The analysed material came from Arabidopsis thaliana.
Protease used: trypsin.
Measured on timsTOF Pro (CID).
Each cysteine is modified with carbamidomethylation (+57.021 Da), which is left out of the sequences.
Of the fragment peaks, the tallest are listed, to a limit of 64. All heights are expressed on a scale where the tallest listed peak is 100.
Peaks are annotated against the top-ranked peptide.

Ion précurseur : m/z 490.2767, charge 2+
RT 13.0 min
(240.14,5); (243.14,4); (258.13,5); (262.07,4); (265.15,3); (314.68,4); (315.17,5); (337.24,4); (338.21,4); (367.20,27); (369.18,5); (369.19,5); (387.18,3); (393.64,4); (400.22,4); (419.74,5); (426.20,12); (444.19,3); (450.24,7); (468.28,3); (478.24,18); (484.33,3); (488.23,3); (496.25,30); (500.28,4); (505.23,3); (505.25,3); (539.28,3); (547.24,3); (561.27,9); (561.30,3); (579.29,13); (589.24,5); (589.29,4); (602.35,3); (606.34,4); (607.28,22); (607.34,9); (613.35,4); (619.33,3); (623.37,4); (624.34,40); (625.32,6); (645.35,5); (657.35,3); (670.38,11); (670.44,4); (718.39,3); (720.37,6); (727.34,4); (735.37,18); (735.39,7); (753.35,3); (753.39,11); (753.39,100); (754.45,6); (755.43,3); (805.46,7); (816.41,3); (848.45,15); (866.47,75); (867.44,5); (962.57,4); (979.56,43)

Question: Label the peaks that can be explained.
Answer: y3 +GYK 367.20; y4 +E 496.25; y5 +K 624.34; y6 +E 753.39; y7 +L 866.47; b6 670.38; y4-H2O 478.24; y5-H2O 606.34; y6-H2O 735.37; y7-H2O 848.45; b3-H2O 338.21; precursor 979.56; internal KEG 315.17; internal LEKE 500.28

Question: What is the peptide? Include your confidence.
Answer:
1. LLEKEGYK 99%

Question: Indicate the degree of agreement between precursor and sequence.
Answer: The error is +0.3 ppm relative to the theoretical m/z of 490.2766.